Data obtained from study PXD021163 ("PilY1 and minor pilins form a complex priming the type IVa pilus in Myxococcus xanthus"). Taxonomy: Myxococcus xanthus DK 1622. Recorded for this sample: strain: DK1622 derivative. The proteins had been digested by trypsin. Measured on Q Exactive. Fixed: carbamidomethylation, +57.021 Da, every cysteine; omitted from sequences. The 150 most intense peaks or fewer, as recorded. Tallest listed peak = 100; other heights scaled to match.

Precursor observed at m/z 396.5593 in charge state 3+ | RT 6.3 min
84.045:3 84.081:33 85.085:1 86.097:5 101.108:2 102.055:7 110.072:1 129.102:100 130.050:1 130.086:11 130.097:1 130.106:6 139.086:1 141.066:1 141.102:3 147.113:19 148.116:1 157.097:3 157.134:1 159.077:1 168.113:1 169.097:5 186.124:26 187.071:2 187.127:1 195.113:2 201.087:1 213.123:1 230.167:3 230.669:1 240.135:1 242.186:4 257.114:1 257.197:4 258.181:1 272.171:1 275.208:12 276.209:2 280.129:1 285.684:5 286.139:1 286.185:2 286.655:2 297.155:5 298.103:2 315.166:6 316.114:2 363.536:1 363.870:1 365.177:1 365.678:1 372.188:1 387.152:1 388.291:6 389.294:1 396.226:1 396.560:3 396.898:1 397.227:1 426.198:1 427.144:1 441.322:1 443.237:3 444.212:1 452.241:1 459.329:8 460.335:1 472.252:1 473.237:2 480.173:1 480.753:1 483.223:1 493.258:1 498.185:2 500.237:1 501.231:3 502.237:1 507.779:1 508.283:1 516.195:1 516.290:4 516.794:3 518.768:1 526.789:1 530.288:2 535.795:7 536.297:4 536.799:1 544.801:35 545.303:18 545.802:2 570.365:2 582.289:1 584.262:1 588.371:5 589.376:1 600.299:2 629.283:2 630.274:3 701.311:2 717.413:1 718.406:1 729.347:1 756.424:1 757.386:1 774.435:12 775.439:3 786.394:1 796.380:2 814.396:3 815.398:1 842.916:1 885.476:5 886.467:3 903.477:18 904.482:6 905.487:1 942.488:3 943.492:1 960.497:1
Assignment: VGKEGEEALKK (confidence 99%)
PTMs: none
Error: +0.3 ppm
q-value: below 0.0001
From protein: Chemotaxis protein MotB (MXAN_0855, Q1DE07)
Neutral mass: 1186.656 Da
Identified fragments: [(147.113, "y(1)+"), (275.208, "y(2)+"), (388.291, "y(3)+"), (459.329, "y(4)+"), (230.167, "y(4)++"), (588.371, "y(5)+"), (717.413, "y(6)+"), (774.435, "y(7)+"), (903.477, "y(8)+"), (452.241, "y(8)++"), (516.290, "y(9)++"), (544.801, "y(10)++"), (363.536, "y(10)+++"), (157.097, "b(2)+"), (600.299, "b(6)+"), (729.347, "b(7)+"), (365.177, "b(7)++"), (130.086, "y(1)-NH3+"), (258.181, "y(2)-NH3+"), (441.322, "y(4)-H2O+"), (570.365, "y(5)-H2O+"), (285.684, "y(5)-H2O++"), (756.424, "y(7)-H2O+"), (885.476, "y(8)-H2O+"), (443.237, "y(8)-H2O++"), (507.779, "y(9)-NH3++"), (535.795, "y(10)-H2O++"), (139.086, "b(2)-H2O+"), (582.289, "b(6)-H2O+"), (129.102, "a(2)+"), (257.197, "a(3)+"), (396.560, "precursor+++"), (159.077, "int(EG-CO)"), (186.124, "int(GK)"), (187.071, "int(EG)"), (201.087, "int(EA)"), (242.186, "int(LK)"), (297.155, "int(GKE-H2O)"), (298.103, "int(EGE-H2O)"), (315.166, "int(GKE)"), (316.114, "int(EGE)"), (372.188, "int(GKEG)"), (387.152, "int(GEEA)"), (444.212, "int(KEGE)"), (84.045, "E-H2O immonium"), (84.081, "K-NH3 immonium"), (86.097, "L/I immonium"), (101.108, "K immonium"), (102.055, "E immonium"), (85.085, "K-NH3 immonium 13C"), (148.116, "y(1)+ 13C"), (187.127, "int(GK) 13C"), (230.669, "y(4)++ 13C"), (276.209, "y(2)+ 13C"), (286.185, "y(5)-H2O++ 13C"), (363.870, "y(10)+++ 13C"), (365.678, "b(7)++ 13C"), (389.294, "y(3)+ 13C"), (396.898, "precursor+++ 13C"), (460.335, "y(4)+ 13C"), (508.283, "y(9)-NH3++ 13C"), (516.794, "y(9)++ 13C"), (536.297, "y(10)-H2O++ 13C"), (536.799, "y(10)-H2O++ 13C2"), (545.303, "y(10)++ 13C"), (545.802, "y(10)++ 13C2"), (589.376, "y(5)+ 13C"), (775.439, "y(7)+ 13C"), (904.482, "y(8)+ 13C"), (905.487, "y(8)+ 13C2")]